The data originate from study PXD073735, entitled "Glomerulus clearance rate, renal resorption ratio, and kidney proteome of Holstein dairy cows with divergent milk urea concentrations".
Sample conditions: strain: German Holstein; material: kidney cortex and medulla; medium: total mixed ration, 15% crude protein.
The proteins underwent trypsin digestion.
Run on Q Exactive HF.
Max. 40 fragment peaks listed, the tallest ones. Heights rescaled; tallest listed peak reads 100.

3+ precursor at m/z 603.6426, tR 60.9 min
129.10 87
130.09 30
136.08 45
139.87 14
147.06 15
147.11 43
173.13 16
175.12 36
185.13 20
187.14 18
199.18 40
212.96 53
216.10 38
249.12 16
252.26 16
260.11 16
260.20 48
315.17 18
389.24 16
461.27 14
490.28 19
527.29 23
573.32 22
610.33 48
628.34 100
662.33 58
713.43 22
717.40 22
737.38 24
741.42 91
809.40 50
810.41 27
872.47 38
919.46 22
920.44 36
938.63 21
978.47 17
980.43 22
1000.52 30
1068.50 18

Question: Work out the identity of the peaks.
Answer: 129.10 -> y1-H2O, 130.09 -> y1-NH3, 147.11 -> y1, 260.11 -> MQ internal, 260.20 -> y2, 389.24 -> y3, 490.28 -> y4, 527.29 -> b4, 610.33 -> b5-H2O, 628.34 -> b5, 662.33 -> y6, 713.43 -> a6, 741.42 -> b6, 809.40 -> y7, 872.47 -> b7, 919.46 -> y8-H2O, 920.44 -> y8-NH3, 1000.52 -> b8, 1068.50 -> y9

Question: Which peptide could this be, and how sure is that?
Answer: REIQTLMQFGDTEIK
Estimated probability: 0.99

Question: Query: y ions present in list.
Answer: y1, y2, y3, y4, y6, y7 and y9.